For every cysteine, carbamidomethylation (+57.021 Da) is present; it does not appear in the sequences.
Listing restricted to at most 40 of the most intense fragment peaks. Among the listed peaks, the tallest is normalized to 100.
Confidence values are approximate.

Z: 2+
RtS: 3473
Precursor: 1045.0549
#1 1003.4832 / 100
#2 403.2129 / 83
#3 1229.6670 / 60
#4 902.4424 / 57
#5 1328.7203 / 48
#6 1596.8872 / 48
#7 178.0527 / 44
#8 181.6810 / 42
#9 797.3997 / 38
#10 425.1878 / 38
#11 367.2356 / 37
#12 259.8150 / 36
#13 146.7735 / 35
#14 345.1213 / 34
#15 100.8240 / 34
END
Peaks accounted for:
mz,ion
403.2129,y(3) +PMR
902.4424,y(8)
1003.4832,y(9) +T
1229.6670,y(11) +LI
1328.7203,y(12) +V
367.2356,PAVV internal
Best match: VGSSYPAVVLITPSVTDPMR (good)
Chemical formula: C93H153N23O29S
Calculated mass: 2088.0925 Da
Precursor error: +1.3 ppm
Explained intensity: 53%
Stretches of unproven order: V1-V8, P13-D17, P18-R20

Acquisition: Digest: trypsin. Instrument: Q Exactive (fragmentation by HCD).